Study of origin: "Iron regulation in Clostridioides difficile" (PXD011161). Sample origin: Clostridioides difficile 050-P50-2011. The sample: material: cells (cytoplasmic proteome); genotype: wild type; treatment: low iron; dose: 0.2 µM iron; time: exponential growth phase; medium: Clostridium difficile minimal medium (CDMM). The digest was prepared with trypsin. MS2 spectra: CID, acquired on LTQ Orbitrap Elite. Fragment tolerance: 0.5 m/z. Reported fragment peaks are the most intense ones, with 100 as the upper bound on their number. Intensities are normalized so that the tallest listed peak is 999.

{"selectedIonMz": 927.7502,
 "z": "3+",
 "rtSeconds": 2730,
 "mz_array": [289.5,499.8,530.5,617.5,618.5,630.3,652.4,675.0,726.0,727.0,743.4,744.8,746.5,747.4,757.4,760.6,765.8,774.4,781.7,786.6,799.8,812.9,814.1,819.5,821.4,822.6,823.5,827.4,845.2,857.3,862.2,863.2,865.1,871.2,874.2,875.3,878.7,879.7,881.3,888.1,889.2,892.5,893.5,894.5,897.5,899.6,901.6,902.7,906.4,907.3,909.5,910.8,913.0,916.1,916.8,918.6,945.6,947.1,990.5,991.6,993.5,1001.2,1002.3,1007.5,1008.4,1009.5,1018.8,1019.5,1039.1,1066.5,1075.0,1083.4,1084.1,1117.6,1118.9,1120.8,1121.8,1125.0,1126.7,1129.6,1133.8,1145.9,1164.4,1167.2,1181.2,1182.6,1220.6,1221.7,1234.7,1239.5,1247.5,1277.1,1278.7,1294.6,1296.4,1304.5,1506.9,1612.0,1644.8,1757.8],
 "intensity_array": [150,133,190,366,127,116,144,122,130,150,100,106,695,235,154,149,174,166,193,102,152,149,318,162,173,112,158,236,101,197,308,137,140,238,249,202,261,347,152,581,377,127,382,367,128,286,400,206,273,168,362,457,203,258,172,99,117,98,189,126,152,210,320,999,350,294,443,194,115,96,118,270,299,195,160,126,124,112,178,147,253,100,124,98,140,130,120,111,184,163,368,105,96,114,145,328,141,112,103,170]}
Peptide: NDNKTNDVNNSSDENINFESQINR - confident
Mass error: +1.9 ppm; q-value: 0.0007; Precursor neutral mass: 2780.229 Da; Order not shown by the fragments: N1-V8, D13-E14, Q21-I22
Annotation:
530.5: y4
617.5: y5
746.5: y6
893.5: y7
1007.5: y8
1120.8: y9
1234.7: y10
901.6: b8
1129.6: b10
652.4: b12^2
888.1: b16^2
1018.8: b18^2
1126.7: b20^2
1247.5: b22^2
1304.5: b23^2
1117.6: b20-18^2
990.5: y17^2 or y8-17
618.5: y5 isotope
747.4: y6 isotope
902.7: b8 isotope
1008.4: y8 isotope